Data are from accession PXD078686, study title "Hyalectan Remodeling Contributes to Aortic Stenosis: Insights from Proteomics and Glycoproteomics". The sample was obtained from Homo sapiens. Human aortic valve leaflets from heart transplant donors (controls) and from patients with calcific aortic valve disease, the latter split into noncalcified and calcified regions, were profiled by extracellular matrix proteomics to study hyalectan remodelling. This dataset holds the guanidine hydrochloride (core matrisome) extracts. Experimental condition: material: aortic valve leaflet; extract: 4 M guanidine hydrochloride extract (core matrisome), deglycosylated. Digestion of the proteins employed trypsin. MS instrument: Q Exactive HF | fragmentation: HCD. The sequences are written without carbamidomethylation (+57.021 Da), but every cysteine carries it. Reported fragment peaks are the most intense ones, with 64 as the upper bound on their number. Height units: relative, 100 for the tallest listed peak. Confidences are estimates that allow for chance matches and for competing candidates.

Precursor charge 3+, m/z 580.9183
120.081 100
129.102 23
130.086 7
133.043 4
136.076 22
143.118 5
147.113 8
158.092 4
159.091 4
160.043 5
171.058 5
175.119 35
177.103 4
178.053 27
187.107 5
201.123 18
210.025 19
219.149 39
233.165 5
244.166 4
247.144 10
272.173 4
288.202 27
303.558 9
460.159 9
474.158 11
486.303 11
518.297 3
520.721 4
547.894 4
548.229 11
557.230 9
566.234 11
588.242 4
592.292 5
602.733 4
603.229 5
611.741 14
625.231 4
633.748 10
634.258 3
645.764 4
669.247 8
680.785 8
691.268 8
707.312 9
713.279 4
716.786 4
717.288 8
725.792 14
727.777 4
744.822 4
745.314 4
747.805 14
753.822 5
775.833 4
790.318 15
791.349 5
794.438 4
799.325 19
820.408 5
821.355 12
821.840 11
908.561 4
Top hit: VFLDCCNYITELR with a calcium ion in place of two protons (+37.947 Da); the site is not settled, fairly high, 90%
From protein: Complement C3 (C3, P01024)
Residues: 723-735
Taxon: Homo sapiens
Labelled peaks: 120.081 [imm. F]; 133.043 [imm. C(cam)]; 136.076 [imm. Y]; 158.092 [y1-NH3]; 175.119 [y1]; 219.149 [a2]; 247.144 [b2]; 288.202 [y2]; 518.297 [y4]; 547.894 [y12(3+)]; 691.268 [y10(2+)]; 747.805 [y11(2+)]; 794.438 [y6]; 821.355 [y12(2+)]